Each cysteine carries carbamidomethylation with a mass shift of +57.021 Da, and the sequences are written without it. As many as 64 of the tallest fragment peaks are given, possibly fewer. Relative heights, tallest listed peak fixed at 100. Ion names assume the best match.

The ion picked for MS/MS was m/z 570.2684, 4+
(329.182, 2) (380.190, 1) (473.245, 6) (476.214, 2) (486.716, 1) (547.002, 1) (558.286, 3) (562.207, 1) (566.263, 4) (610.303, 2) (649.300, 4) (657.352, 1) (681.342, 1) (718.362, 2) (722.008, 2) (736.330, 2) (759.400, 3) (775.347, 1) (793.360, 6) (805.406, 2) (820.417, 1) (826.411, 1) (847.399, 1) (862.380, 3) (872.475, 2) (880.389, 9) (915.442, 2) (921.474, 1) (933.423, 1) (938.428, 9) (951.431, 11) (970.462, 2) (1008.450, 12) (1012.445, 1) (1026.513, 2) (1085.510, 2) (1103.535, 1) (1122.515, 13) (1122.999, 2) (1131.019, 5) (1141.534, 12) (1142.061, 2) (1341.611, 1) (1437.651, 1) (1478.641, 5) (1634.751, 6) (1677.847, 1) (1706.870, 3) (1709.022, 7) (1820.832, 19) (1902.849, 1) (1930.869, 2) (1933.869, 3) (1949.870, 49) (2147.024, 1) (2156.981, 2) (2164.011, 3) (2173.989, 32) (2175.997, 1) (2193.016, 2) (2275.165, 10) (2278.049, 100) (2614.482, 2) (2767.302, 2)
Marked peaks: precursor = 2278.049, y16 = 1949.870, y15 = 1820.832, b8-H2O = 1122.515, y8 = 938.428, y4 = 473.245, y14 = 1634.751, y13 = 1478.641, y17 = 2164.011, b2 = 329.182, y5 = 610.303, y17^3 = 722.008, y6 = 681.342, b11 = 1437.651, b15 = 1902.849
Call: NK[hydroxyisobutyryl]EWRPQDAEPCAHPNSR (confidence 90%)
PTMs: hydroxyisobutyrylation on K2
Calculated monoisotopic mass: 2277.0345 Da
Error: +4.4 ppm
Protein's organism: Mus musculus
Stretches of unproven order: P6-E10, N16-R18

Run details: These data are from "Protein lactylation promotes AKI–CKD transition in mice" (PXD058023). Sample source (organism): Mus musculus. Proteolysis was carried out with trypsin. The data come from timsTOF Pro. Fragment m/z values are singly charged equivalents where a charge could be assigned, and as recorded otherwise.